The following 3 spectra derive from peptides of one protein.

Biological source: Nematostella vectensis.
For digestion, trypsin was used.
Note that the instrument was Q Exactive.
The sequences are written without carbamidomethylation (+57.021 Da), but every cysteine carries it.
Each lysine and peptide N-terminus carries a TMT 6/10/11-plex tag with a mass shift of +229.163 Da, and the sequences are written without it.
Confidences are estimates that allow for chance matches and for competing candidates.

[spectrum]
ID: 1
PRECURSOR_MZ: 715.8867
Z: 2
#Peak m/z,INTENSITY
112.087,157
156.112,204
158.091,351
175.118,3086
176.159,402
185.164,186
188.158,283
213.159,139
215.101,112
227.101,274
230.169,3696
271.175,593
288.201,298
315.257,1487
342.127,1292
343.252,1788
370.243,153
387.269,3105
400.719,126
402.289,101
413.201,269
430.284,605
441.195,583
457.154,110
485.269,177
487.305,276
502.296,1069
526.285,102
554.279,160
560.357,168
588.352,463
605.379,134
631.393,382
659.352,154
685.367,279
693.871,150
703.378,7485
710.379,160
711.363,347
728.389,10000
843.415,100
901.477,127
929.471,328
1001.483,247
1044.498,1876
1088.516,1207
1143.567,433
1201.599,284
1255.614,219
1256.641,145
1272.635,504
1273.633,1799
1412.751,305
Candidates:
1. ISGTDPEDVIR (prob. 99%)
Labelled peaks:
  112.087 immonium R-NH3
  158.091 y1-NH3
  175.118 y1
  185.164 VI-CO internal
  213.159 VI internal
  215.101 DV internal
  227.101 PE internal
  230.169 intact tag
  271.175 y2-NH3
  288.201 y2
  315.257 a1
  342.127 DPE internal
  343.252 b1
  370.243 y3-NH3
  387.269 y3
  402.289 a2
  430.284 b2
  441.195 PEDV internal
  457.154 DPED internal
  485.269 y4-NH3
  487.305 b3
  502.296 y4
  554.279 PEDVI internal
  560.357 a4
  588.352 b4
  685.367 b5-H2O
  703.378 b5
  710.379 y6-H2O
  711.363 y6-NH3
  728.389 y6
  843.415 y7
  901.477 a7
  929.471 b7
  1001.483 y9
  1044.498 b8
  1088.516 y10
  1143.567 b9
  1256.641 b10

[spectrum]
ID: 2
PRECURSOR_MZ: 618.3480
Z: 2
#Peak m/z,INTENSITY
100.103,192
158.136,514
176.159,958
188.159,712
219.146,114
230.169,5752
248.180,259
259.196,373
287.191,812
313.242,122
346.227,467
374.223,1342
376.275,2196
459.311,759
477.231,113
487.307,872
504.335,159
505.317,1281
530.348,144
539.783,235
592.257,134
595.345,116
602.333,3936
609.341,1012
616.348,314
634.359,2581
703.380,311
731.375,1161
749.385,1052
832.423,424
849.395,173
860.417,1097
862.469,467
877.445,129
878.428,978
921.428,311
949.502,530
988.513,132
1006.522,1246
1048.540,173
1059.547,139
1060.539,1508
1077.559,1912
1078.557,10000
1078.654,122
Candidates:
1. GSIDEEK (prob. 99%)
Labelled peaks:
  230.169 intact tag
  259.196 a1
  287.191 b1
  346.227 a2
  374.223 b2
  376.275 y1
  459.311 a3
  487.307 b3
  505.317 y2
  602.333 b4
  609.341 parent-H2O++
  616.348 y3-H2O
  634.359 y3
  703.380 a5
  731.375 b5
  749.385 y4
  832.423 a6
  860.417 b6
  862.469 y5
  949.502 y6

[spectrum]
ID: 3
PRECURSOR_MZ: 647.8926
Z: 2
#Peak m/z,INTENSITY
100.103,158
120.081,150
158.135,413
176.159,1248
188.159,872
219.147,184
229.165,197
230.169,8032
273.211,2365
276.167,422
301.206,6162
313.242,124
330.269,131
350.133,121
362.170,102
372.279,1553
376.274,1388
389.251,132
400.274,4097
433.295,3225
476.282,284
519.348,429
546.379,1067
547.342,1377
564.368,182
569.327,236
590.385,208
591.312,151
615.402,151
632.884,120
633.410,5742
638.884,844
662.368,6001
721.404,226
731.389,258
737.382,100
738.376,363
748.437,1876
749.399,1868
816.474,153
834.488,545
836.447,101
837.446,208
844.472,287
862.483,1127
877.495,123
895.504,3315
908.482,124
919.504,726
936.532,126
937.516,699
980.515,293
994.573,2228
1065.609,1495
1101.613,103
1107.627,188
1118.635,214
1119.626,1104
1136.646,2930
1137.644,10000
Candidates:
1. AVFDSLGK (prob. 99%)
Labelled peaks:
  120.081 immonium F
  230.169 intact tag
  273.211 a1
  301.206 b1
  350.133 FDS internal
  362.170 VFD internal
  372.279 a2
  376.274 y1
  400.274 b2
  433.295 y2
  519.348 a3
  546.379 y3
  547.342 b3
  615.402 y4-H2O
  633.410 y4
  638.884 parent-H2O++
  662.368 b4
  721.404 a5
  731.389 b5-H2O
  748.437 y5
  749.399 b5
  834.488 a6
  844.472 b6-H2O
  862.483 b6
  877.495 y6-H2O
  895.504 y6
  919.504 b7
  994.573 y7

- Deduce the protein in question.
  EF-hand domain-containing protein (NEMVEDRAFT_v1g184228, A7S0P5).

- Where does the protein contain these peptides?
  AVFDSLGK (32-39), ISGTDPEDVIR (70-80), GSIDEEK (92-98).

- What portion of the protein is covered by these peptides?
  A total of 26 of 146 residues (18%).